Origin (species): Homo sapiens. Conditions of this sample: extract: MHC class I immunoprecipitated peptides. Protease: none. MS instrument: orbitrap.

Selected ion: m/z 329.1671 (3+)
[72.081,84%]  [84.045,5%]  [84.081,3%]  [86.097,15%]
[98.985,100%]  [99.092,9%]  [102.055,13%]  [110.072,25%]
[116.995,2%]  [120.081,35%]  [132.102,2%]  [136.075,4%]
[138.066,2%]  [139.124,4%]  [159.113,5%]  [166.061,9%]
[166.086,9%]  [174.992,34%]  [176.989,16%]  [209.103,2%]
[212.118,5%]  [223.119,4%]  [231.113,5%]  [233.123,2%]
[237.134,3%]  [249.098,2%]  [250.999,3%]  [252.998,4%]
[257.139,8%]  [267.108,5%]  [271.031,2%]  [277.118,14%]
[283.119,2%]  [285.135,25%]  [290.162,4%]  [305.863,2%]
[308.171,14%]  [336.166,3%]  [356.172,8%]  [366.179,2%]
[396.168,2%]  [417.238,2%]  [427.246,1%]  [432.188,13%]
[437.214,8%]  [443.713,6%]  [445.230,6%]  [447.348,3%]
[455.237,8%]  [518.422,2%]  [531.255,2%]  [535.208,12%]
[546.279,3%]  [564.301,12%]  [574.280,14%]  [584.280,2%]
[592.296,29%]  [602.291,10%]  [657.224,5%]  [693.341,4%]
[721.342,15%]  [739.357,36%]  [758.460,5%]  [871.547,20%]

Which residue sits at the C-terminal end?
Residue: phenylalanine (F).

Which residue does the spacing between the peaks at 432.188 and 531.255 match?
Observed 99.067, residue mass 99.068, matched to valine (V).

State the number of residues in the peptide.
Length: 8 residues.

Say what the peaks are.
72.08 (V immonium); 84.05 (E-H2O immonium); 102.06 (E immonium); 110.07 (H immonium); 120.08 (F immonium); 166.09 (y1); 277.12 (y2-H2O); 308.17 (internal-HAV); 356.17 (internal-FHA); 427.25 (a4); 432.19 (y3); 437.21 (internal-AVHE); 443.71 (y7(2+)); 445.23 (internal-HAVH); 455.24 (b4); 531.26 (y4); 584.28 (y5-H2O); 602.29 (y5); 721.34 (y6-H2O); 739.36 (y6)

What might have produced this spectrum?
VFHAVHEF - 99%

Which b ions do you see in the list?
b4.

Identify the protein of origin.
Rap guanine nucleotide exchange factor 6 (RAPGEF6, Q8TEU7), residues 777 to 784.

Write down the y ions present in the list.
y1, y3, y4, y5, y6 and y7.